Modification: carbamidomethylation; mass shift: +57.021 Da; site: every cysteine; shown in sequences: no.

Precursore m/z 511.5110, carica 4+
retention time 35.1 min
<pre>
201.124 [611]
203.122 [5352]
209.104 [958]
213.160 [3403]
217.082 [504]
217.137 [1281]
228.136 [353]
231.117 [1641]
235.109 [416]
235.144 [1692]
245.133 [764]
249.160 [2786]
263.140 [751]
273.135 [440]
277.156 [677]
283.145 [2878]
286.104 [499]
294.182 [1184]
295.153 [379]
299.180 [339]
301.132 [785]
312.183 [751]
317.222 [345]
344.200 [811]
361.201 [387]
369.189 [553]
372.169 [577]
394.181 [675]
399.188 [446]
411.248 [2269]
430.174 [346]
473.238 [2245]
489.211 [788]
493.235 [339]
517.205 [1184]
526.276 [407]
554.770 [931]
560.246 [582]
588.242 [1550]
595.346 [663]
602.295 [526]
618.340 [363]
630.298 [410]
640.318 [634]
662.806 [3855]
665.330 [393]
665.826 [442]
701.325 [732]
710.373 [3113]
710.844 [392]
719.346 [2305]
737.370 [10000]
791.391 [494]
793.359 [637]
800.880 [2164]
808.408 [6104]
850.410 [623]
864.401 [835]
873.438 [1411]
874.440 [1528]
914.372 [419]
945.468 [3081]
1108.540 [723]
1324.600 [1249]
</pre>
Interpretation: VLMVYISEYHAPNDVHR
Match confidence: almost certain
PTMs: none
Theoretical neutral mass: 2042.0044 Da
Precursor error: +5.1 ppm
Matched intensity: 73%
Bonds covered: 12 of 16
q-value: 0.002
Precursor neutral mass: 2042.015 Da
Termini: one end was not made by the enzyme
Labelled peaks:
201.12,internal-IS
203.12,internal-MV-CO
209.10,internal-HA
213.16,b2
217.08,internal-SE
217.14,internal-LM-CO
231.12,internal-MV
235.14,internal-VY-CO
245.13,internal-LM
249.16,internal-YI-CO
263.14,internal-VY
273.14,internal-YH-CO
277.16,internal-YI
295.15,y2-NH3
301.13,internal-YH
344.20,b3
369.19,y6++
372.17,internal-YHA
394.18,internal-MVY
411.25,y3
430.17,internal-EYH
473.24,y8++
517.21,internal-SEYH
526.28,y4
554.77,y9++
640.32,y5
662.81,y11++
719.35,y12++
737.37,y6
800.88,y13++
808.41,y7
850.41,y14++
945.47,y8
1108.54,y9
1324.60,y11

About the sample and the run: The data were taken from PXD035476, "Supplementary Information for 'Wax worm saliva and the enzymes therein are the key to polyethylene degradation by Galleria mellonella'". The sample originates from Galleria mellonella. Experimental condition: material: saliva; time: larva; medium: beeswax. Digestion enzyme: trypsin. Analysis was carried out on Q Exactive HF.